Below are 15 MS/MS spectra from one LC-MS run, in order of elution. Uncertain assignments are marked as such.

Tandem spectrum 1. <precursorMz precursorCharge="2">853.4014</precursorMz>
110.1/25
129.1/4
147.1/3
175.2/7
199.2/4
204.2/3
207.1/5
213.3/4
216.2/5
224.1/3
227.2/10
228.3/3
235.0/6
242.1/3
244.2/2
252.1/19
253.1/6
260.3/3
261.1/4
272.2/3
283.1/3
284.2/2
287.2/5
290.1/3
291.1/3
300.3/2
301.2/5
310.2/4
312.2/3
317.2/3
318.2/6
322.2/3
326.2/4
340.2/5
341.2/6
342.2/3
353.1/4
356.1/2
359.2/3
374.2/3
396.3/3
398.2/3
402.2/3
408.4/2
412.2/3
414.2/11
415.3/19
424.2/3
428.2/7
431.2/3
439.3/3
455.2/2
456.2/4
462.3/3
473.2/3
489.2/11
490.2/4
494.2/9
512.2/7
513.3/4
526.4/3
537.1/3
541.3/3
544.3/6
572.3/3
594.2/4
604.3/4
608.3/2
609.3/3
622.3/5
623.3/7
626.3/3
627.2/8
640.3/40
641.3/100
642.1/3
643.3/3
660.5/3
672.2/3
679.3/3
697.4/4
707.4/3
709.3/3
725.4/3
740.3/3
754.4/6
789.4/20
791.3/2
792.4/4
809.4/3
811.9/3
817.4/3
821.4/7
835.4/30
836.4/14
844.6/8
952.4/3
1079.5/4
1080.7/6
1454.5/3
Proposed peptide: HNTASDQSFIDTAAAR selected as M+1
Confidence: almost certain
Annotated peaks:
- 641.3: y12^2+
- 252.1: b2
- 489.2: y5
- 494.2: b5-NH3
- 175.2: y1
- 754.4: b7
- 235.0: b2-NH3
- 490.2: y5 13C
- 604.3: y6
- 1079.5: y10
- 353.1: b3
- 424.2: b4
- 317.2: y3
- 396.3: a4
- 626.3: b6
- 609.3: b6-NH3
- 224.1: a2
- 300.3: y3-NH3
- 608.3: b6-H2O

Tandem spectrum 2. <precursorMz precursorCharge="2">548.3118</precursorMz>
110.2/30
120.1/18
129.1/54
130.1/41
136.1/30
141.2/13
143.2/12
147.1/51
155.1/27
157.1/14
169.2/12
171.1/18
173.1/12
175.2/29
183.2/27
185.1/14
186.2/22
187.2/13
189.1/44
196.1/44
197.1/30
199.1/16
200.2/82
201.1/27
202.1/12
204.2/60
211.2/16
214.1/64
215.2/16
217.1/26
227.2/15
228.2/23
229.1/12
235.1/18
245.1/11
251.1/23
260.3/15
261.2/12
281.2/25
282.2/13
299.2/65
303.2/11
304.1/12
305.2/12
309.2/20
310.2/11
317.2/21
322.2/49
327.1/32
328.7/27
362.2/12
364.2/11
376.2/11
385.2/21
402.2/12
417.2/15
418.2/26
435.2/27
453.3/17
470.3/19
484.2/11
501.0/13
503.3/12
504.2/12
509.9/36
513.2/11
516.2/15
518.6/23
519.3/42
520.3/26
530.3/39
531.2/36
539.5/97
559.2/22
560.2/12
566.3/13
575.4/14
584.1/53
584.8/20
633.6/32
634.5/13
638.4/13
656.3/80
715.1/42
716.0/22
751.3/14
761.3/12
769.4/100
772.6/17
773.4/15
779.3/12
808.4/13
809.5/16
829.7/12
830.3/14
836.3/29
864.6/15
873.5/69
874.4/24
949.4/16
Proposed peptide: (+42.01)-NGIIHTTIGK
Confidence: more likely than not
Annotated peaks:
- 769.4: y7
- 539.5: precursor-H2O^2+
- 656.3: y6
- 299.2: a3
- 214.1: b2
- 204.2: y2
- 129.1: a1 or y1-H2O
- 147.1: y1
- 196.1: b2-H2O
- 519.3: y5
- 327.1: b3
- 110.2: immonium H
- 418.2: y4
- 186.2: a2 or y2-H2O
- 317.2: y3
- 309.2: b3-H2O
- 260.3: y5^2+
- 157.1: b1
- 638.4: y6-H2O
- 779.3: b7

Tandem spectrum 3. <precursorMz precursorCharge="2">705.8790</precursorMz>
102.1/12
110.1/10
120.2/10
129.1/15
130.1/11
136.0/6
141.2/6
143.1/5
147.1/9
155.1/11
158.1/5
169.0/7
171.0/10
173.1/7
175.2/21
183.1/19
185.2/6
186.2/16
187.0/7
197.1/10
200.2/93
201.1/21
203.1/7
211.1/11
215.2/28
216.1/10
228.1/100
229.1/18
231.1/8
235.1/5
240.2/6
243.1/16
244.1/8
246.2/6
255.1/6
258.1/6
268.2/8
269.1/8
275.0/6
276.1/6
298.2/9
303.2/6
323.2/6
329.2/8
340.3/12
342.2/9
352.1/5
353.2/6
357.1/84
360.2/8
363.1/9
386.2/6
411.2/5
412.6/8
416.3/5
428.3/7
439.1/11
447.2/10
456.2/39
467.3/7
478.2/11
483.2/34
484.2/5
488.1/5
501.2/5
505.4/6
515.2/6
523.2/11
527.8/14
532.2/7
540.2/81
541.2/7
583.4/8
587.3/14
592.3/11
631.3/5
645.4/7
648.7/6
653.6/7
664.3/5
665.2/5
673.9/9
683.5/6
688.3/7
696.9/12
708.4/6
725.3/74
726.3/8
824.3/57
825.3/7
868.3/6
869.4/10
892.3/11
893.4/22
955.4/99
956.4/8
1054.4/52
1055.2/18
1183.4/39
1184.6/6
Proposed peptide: NLEVMVK(+57.02)GPGPGR
Confidence: highly likely
Annotated peaks:
- 228.1: b2
- 955.4: y9
- 200.2: a2
- 357.1: b3
- 540.2: y6
- 725.3: y7
- 824.3: y8
- 1054.4: y10
- 1183.4: y11
- 456.2: b4
- 483.2: y5
- 175.2: y1
- 1055.2: y10 13C
- 587.3: b5
- 527.8: y10^2+
- 340.3: b3-NH3
- 696.9: precursor-H2O^2+
- 439.1: b4-NH3
- 211.1: b2-NH3
- 523.2: y6-NH3
- 592.3: y11^2+
- 478.2: y9^2+
- 363.1: y7^2+
- 956.4: y9 13C
- 726.3: y7 13C
- 412.6: y8^2+
- 825.3: y8 13C
- 541.2: y6 13C
- 428.3: a4
- 1184.6: y11 13C
- 386.2: y4
- 484.2: y5 13C
- 158.1: y1-NH3

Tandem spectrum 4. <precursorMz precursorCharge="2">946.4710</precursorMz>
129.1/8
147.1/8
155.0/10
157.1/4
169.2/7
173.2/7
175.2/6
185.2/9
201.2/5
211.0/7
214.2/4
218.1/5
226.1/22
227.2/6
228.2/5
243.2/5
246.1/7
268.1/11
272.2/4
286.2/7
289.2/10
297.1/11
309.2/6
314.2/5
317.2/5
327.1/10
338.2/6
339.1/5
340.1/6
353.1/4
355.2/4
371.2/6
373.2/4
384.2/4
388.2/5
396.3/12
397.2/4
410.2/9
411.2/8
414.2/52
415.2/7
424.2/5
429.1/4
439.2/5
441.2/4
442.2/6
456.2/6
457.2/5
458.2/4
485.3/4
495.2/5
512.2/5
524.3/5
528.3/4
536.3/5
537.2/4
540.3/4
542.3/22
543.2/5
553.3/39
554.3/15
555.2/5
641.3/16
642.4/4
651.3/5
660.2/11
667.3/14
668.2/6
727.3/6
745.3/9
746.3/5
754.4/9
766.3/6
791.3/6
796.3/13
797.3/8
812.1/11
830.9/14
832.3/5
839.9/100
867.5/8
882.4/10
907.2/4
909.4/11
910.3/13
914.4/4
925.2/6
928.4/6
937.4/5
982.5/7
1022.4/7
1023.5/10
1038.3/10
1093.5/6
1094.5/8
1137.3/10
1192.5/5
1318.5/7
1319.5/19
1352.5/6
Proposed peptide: IAEDGSPQALIEN(+0.98)PPSPR
Confidence: more likely than not
Other candidates: IAEDGSPQ(+0.98)ALIENPPSPR, less likely
The doubt is over which residue is modified.
Annotated peaks under the best match:
- 553.3: y5
- 1319.5: y12
- 554.3: y5 13C
- 910.3: y8
- 660.2: y12^2+
- 1023.5: y9
- 185.2: b2
- 1094.5: y10
- 286.2: a3
- 982.5: b10
- 456.2: y4
- 175.2: y1
- 439.2: y4-NH3
- 314.2: b3
- 272.2: y2
- 429.1: b4

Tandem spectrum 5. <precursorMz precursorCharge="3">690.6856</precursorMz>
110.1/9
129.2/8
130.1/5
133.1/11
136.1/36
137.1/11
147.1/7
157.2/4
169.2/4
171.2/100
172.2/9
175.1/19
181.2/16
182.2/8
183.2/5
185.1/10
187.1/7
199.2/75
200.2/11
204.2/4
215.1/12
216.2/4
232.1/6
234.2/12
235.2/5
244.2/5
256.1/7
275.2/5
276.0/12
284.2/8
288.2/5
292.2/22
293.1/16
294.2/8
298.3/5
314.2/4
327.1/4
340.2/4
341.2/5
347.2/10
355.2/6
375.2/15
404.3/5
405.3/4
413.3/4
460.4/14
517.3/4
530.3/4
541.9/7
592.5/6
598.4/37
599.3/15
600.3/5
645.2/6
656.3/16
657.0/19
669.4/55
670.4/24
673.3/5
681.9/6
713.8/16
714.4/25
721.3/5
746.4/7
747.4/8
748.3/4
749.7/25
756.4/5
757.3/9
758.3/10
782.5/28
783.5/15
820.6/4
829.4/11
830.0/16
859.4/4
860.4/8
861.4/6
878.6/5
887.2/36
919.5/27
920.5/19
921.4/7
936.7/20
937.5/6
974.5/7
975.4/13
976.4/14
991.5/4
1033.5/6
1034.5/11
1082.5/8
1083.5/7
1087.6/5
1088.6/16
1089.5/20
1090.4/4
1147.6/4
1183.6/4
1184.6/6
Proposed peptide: VVVDC(+57.02)AN(+0.98)GATYHIAPNVLR
Confidence: highly likely
Annotated peaks:
- 171.2: a2
- 199.2: b2
- 669.4: y6
- 598.4: y5
- 887.2: y16^2+
- 136.1: immonium Y
- 782.5: y7
- 919.5: y8
- 749.7: y14^2+
- 670.4: y6 13C
- 936.7: y17^2+
- 920.5: y8 13C
- 175.1: y1
- 713.8: y13^2+
- 181.2: b2-H2O
- 656.3: y12^2+
- 599.3: y5 13C
- 783.5: y7 13C
- 460.4: y8^2+
- 829.4: y15^2+
- 110.1: immonium H
- 1082.5: y9
- 1083.5: y9 13C
- 541.9: y9^2+
- 592.5: y10^2+
- 288.2: y2
- 298.3: b3
- 1183.6: y10

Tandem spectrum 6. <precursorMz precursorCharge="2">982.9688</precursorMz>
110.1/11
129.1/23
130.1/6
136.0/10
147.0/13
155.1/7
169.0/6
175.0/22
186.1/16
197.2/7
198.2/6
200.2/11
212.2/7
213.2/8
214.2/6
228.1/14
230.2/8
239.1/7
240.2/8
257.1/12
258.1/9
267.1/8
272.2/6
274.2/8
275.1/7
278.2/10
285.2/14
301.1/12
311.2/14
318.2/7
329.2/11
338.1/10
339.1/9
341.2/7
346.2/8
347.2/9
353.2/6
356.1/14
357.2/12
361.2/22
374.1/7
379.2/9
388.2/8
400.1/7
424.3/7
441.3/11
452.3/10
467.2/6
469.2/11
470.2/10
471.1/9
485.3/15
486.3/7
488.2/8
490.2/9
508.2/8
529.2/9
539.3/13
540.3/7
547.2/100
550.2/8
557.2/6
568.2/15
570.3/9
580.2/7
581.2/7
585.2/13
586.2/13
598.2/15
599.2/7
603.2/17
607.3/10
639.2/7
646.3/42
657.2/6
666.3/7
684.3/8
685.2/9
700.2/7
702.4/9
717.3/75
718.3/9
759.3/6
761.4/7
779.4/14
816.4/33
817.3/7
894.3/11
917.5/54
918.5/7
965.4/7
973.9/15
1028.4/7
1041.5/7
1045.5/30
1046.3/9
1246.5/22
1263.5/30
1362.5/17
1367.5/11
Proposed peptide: AGSSANDVW(+31.99)QTVAVGESVR
Confidence: highly likely
Protein match: Putative major capsid protein (SPN3US_0075, G5DEG8)
Residues: 25-43
Species: Salmonella phage
Annotated peaks:
- 547.2: y5
- 717.3: y7
- 917.5: y9
- 646.3: y6
- 816.4: y8
- 1045.5: y10
- 1263.5: y11
- 129.1: b2
- 361.2: y3
- 1246.5: y11-NH3
- 175.0: y1
- 1362.5: y12
- 603.2: b7
- 973.9: precursor-H2O^2+
- 356.1: b5-H2O
- 285.2: b4-H2O
- 586.2: b7-NH3
- 585.2: b7-H2O
- 257.1: y2-NH3
- 702.4: b8
- 529.2: y5-H2O
- 685.2: b8-NH3
- 490.2: y4
- 1046.3: y10 13C
- 718.3: y7 13C
- 488.2: b6
- 346.2: a5
- 684.3: b8-H2O
- 274.2: y2
- 1028.4: y10-NH3
- 918.5: y9 13C
- 374.1: b5
- 817.3: y8 13C
- 700.2: y7-NH3

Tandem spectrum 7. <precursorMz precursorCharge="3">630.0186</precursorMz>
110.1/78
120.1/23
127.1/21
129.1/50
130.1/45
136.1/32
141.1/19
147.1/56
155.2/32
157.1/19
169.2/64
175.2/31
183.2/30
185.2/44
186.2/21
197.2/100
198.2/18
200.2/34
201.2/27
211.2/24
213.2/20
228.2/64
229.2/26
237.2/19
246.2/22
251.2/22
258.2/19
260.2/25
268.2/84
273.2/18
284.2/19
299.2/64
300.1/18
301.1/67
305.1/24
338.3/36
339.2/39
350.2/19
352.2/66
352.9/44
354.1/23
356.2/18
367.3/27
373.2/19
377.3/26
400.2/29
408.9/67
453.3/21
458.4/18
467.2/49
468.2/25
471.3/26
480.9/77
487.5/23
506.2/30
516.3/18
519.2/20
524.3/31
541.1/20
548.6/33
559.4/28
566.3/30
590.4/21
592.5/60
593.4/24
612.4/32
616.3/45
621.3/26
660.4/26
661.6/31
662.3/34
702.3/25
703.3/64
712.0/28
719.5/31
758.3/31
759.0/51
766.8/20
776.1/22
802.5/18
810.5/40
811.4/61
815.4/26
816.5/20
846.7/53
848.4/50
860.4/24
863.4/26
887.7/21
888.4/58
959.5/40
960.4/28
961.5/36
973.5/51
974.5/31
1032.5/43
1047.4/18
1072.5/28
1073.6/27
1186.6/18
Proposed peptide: (+26.02)-LGAAQVHLVYGHGGELLK
Confidence: highly likely
Annotated peaks:
- 197.2: b2
- 268.2: b3
- 110.1: immonium H
- 408.9: b8^2+
- 352.2: b7^2+
- 169.2: a2
- 703.3: b7
- 811.4: y15^2+
- 147.1: y1
- 846.7: y16^2+
- 973.5: y9
- 129.1: y1-H2O
- 467.2: b5
- 616.3: y6
- 810.5: y8
- 339.2: b4
- 662.3: y12^2+
- 136.1: immonium Y
- 974.5: y9 13C
- 758.3: b15^2+
- 566.3: b6
- 1072.5: y10
- 559.4: y5
- 377.3: y7^2+
- 815.4: b16^2+
- 260.2: y2
- 487.5: y9^2+
- 373.2: y3
- 458.4: b9^2+
- 356.2: y3-NH3

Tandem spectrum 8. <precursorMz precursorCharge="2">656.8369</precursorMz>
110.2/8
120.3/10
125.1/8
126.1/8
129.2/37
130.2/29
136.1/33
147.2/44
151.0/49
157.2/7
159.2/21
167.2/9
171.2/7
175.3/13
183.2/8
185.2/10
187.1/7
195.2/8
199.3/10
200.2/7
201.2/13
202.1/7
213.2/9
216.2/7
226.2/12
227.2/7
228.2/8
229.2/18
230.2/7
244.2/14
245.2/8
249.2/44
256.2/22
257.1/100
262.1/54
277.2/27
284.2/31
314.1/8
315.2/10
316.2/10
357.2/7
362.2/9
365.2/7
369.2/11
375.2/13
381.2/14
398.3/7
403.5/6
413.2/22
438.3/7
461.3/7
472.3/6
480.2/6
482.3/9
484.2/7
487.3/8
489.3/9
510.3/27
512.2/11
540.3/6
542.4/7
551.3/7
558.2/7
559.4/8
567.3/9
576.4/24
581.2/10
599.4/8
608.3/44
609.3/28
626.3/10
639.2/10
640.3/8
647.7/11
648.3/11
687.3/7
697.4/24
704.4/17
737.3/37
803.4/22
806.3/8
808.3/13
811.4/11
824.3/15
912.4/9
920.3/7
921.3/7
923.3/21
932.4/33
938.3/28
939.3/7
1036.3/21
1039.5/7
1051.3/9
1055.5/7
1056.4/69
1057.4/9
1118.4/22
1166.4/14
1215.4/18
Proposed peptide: PPWEVQSNIDK
Confidence: highly likely
Protein match: Uncharacterized protein (SPN3US_0074, G5DEG7)
Residues: 7-17
Species: Salmonella phage
Annotated peaks:
- 262.1: y2
- 608.3: y10^2+
- 147.2: y1
- 737.3: b6
- 129.2: y1-H2O
- 932.4: y8
- 938.3: b8
- 510.3: b4
- 576.4: y5
- 1118.4: y9
- 803.4: y7
- 159.2: immonium W
- 1215.4: y10
- 704.4: y6
- 824.3: b7
- 244.2: y2-H2O
- 1166.4: b10
- 381.2: b3
- 375.2: y3
- 647.7: precursor-H2O^2+
- 482.3: a4
- 167.2: a2
- 1051.3: b9
- 489.3: y4
- 806.3: b7-H2O
- 195.2: b2
- 558.2: y5-H2O
- 920.3: b8-H2O
- 687.3: y6-NH3
- 357.2: y3-H2O
- 939.3: b8 13C
- 472.3: y4-NH3

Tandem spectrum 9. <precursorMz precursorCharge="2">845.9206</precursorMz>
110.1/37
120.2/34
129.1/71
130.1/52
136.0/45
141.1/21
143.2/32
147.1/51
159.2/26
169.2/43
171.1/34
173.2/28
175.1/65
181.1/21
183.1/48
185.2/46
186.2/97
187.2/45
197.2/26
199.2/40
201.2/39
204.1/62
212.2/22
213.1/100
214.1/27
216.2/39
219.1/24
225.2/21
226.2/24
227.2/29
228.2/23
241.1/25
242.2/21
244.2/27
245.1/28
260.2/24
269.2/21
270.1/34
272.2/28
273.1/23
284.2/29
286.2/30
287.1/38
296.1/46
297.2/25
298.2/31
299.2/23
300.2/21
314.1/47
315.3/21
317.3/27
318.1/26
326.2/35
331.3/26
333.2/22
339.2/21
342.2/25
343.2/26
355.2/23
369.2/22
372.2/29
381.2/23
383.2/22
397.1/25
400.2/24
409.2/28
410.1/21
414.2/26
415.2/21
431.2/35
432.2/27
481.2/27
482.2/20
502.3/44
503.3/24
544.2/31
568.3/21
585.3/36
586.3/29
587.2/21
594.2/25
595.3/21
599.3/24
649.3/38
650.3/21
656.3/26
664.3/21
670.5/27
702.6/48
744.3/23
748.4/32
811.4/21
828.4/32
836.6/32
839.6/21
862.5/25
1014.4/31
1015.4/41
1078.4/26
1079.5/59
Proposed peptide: ANTPDIGC(+57.02)LVM(+15.99)ANIGK selected as M+1
Confidence: almost certain
Protein match: Virion structural protein (SPN3US_0171, G5DER4)
Residues: 177-192
Species: Salmonella phage
Annotated peaks:
- 186.2: b2 or y2-H2O
- 129.1: y1-H2O
- 204.1: y2
- 147.1: y1
- 702.6: y13^2+
- 502.3: y5
- 649.3: y6
- 287.1: b3
- 431.2: y4 or y8^2+
- 270.1: b3-NH3
- 836.6: precursor-H2O^2+
- 748.4: y7
- 317.3: y3
- 481.2: b5-H2O
- 1078.4: y10
- 594.2: b6-H2O
- 269.2: b3-H2O
- 650.3: y6 13C
- 811.4: b8-H2O

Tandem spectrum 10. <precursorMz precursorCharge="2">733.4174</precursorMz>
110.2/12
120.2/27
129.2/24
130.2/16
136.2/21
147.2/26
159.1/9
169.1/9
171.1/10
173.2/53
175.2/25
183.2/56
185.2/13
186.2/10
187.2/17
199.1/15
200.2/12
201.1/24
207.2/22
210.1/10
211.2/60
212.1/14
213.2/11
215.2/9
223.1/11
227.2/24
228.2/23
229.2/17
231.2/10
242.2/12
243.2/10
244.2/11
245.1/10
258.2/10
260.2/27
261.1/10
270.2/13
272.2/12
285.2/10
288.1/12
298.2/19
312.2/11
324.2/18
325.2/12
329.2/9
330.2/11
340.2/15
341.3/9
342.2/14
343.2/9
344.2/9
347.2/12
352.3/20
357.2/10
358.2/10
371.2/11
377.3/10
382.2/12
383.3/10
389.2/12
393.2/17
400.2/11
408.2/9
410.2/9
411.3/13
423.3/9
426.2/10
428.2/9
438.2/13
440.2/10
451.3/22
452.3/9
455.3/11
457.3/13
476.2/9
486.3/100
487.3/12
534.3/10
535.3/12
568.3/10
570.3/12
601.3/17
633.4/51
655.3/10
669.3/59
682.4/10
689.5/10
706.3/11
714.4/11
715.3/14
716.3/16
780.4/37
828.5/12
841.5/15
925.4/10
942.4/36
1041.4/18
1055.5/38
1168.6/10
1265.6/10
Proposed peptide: SLPLLNNLDPELK
Confidence: almost certain
Annotated peaks:
- 486.3: y4
- 183.2: b2-H2O
- 173.2: a2
- 633.4: y11^2+
- 1055.5: y9
- 942.4: y8
- 260.2: y2
- 147.2: y1
- 201.1: b2
- 298.2: b3
- 393.2: b4-H2O
- 601.3: y5
- 411.3: b4
- 270.2: a3
- 828.5: y7
- 487.3: y4 13C
- 389.2: y3
- 242.2: y2-H2O
- 714.4: y6
- 371.2: y3-H2O
- 1265.6: y11
- 1168.6: y10

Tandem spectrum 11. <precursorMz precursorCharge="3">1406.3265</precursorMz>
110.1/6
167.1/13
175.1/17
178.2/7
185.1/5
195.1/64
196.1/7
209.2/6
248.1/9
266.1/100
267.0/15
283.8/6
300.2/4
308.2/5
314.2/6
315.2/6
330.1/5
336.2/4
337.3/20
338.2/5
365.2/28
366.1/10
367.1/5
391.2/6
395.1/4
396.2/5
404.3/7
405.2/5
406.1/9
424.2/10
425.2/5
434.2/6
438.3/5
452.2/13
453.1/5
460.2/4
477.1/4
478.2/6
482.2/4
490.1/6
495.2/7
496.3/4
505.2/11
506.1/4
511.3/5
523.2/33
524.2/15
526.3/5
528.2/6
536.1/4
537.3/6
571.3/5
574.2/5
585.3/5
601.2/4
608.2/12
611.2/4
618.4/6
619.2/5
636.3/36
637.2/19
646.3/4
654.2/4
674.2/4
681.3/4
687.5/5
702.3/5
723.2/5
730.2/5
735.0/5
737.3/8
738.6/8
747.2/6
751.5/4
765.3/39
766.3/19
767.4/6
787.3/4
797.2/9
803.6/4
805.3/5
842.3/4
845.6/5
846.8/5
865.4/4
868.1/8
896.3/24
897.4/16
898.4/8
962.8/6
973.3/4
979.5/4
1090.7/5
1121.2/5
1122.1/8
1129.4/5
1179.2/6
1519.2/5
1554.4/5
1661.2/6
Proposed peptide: GHAVSALEMPDAPLQ(+0.98)PGWDRPETPYSPPLMMQWHSER selected as M+2
Confidence: about even
Other candidates: GHAVSALEMPDAPLQPGWDRPETPYSPPLMMQWHSER selected as M+3, less likely
The 1 Da shift has two readings: isotope or deamidation.
Annotated peaks under the best match:
- 266.1: b3
- 195.1: b2
- 765.3: b8
- 636.3: b7
- 523.2: b6
- 365.2: b4
- 896.3: b9
- 637.2: b7 13C
- 766.3: b8 13C
- 175.1: y1
- 897.4: b9 13C
- 524.2: b6 13C
- 167.1: a2
- 452.2: b5
- 608.2: a7
- 505.2: b6-H2O
- 424.2: a5
- 366.1: b4 13C
- 248.1: b3-H2O
- 737.3: a8 or b21-H2O^3+
- 618.4: b7-H2O
- 528.2: y4
- 391.2: y3
- 434.2: b5-H2O
- 110.1: immonium H
- 1554.4: y26^2+
- 453.1: b5 13C
- 842.3: y6
- 506.1: b6-H2O 13C
- 973.3: y7

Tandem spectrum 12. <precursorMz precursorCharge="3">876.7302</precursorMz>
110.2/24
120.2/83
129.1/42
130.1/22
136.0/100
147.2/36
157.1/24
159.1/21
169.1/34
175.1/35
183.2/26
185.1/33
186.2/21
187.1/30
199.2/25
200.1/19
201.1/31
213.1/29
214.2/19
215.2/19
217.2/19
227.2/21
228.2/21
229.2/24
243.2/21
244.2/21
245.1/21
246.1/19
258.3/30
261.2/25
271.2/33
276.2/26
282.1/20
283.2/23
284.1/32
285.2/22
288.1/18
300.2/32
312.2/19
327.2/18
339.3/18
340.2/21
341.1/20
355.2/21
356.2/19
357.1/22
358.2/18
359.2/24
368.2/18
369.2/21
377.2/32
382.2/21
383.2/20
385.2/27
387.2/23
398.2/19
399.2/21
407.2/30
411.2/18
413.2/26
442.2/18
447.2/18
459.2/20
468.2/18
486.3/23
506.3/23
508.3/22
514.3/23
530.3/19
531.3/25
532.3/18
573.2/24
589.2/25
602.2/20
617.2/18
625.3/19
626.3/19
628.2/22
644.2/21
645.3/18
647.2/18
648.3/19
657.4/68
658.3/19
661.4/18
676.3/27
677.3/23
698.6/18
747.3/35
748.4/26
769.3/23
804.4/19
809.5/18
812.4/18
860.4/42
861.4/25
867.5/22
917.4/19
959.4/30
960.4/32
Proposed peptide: VGNLFSADLFYSPDGEM(+15.99)FDVMEK selected as M+1
Confidence: almost certain
Annotated peaks:
- 136.0: immonium Y
- 120.2: immonium F
- 657.4: y11^2+
- 129.1: a2 or y1-H2O
- 147.2: y1
- 271.2: b3
- 407.2: y3
- 276.2: y2
- 531.3: b5
- 157.1: b2
- 506.3: y4
- 243.2: a3
- 917.4: b9
- 804.4: b8

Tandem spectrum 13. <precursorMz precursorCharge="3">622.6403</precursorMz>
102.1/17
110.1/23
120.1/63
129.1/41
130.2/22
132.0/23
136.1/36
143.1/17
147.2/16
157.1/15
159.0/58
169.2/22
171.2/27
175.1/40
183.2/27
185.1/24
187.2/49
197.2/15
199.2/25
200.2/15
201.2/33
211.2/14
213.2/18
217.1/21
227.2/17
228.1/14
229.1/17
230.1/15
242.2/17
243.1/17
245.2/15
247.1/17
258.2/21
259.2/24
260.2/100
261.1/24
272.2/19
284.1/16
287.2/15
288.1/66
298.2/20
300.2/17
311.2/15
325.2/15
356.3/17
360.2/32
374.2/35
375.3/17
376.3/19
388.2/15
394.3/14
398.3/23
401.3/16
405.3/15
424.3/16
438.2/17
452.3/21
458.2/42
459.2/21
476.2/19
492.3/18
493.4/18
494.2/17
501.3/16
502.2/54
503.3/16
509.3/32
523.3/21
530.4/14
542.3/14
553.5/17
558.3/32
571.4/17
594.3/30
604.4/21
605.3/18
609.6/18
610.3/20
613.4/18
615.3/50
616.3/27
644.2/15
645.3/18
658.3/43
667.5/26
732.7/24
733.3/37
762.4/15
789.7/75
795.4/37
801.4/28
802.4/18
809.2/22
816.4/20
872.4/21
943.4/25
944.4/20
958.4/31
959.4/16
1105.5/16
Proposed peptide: TWLMDLFYHSLPGER selected as M+1
Confidence: almost certain
Annotated peaks:
- 260.2: a2
- 789.7: y13^2+
- 288.1: b2
- 120.1: immonium F
- 159.0: immonium W
- 658.3: y6
- 458.2: y4
- 175.1: y1
- 733.3: y12^2+
- 795.4: y7
- 136.1: immonium Y
- 958.4: y8
- 667.5: y11^2+
- 110.1: immonium H
- 398.3: y7^2+
- 604.4: b9^2+
- 610.3: y10^2+
- 553.5: y9^2+
- 571.4: y5
- 959.4: y8 13C
- 401.3: b3
- 1105.5: y9
- 157.1: y1-H2O

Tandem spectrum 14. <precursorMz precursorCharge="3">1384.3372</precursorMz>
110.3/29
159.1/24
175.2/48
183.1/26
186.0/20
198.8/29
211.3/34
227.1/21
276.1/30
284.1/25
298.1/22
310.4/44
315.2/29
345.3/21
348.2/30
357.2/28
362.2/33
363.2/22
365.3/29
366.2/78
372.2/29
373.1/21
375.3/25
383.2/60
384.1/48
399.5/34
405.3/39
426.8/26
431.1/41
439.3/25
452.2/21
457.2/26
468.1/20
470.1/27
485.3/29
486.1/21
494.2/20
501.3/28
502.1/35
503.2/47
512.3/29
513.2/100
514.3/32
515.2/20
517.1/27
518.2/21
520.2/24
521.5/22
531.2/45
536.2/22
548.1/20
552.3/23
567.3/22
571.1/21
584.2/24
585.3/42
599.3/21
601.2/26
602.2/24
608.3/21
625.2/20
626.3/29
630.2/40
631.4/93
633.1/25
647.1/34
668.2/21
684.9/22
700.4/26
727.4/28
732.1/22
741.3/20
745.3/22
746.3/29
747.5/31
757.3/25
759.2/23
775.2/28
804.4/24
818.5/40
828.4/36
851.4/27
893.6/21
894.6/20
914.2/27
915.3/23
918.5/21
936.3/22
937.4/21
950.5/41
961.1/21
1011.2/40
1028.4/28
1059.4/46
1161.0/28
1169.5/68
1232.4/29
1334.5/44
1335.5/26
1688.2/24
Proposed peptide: QGGGTFVQSSLWQSFSDPLVELLSDHPESQFDLLETR selected as M+1
Confidence: more likely than not
Other candidates: QGGGTFVQ(+0.98)SSLWQSFSDPLVELLSDHPESQFDLLETR, less likely
The 1 Da shift has two readings: isotope or deamidation.
Annotated peaks under the best match:
- 631.4: y5
- 1169.5: y20^2+
- 383.2: b5-H2O
- 175.2: y1
- 531.2: b6-NH3
- 1334.5: y11
- 950.5: y16^2+
- 818.5: y21^3+
- 405.3: y3
- 647.1: b7
- 276.1: y2
- 746.3: y6
- 110.3: immonium H
- 775.2: b8
- 501.3: y4-NH3
- 1335.5: y11 13C
- 757.3: b8-H2O
- 159.1: immonium W
- 893.6: y7
- 548.1: b6
- 186.0: b2

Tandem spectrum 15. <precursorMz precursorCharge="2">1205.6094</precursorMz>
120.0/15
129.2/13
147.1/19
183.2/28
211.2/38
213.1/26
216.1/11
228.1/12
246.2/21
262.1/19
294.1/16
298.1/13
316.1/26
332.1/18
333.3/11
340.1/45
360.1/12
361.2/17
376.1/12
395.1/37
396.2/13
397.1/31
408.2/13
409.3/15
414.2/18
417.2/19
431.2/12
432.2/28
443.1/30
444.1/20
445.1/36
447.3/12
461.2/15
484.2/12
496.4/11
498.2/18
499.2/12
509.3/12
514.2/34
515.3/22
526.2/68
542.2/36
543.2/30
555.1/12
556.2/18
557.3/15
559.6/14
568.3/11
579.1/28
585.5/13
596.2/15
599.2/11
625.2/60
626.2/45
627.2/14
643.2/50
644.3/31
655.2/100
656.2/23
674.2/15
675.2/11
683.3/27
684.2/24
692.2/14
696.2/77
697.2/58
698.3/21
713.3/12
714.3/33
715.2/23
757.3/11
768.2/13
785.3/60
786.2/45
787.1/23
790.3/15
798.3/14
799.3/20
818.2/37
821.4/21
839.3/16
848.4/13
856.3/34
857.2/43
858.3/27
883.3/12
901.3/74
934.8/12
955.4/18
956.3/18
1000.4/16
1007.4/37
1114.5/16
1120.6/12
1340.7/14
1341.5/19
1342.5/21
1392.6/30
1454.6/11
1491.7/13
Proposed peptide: (+26.02)-LAEGEEYTVGQSISVELFADVK
Confidence: highly likely
Annotated peaks:
- 655.2: b6
- 901.3: b8-H2O
- 526.2: b5
- 340.1: b3
- 211.2: b2
- 818.2: b7
- 1007.4: y9 or y18^2+
- 397.1: b4
- 1392.6: y13
- 579.1: y5
- 432.2: y4
- 656.2: b6 13C
- 821.4: y7
- 246.2: y2
- 147.1: y1
- 414.2: y4-H2O
- 498.2: a5
- 361.2: y3
- 1000.4: b9-H2O
- 790.3: a7
- 120.0: immonium F
- 692.2: y6
- 1491.7: y14
- 228.1: y2-H2O
- 1120.6: y10

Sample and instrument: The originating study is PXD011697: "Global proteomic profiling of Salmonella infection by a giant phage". The sample under study is from Salmonella phage SPN3US. The sample: material: cells; medium: M9CA medium with glucose. enzyme=trypsin. Acquisition instrument: Orbitrap Fusion Lumos. Fragments were measured at unit resolution, so match them within 0.5 m/z.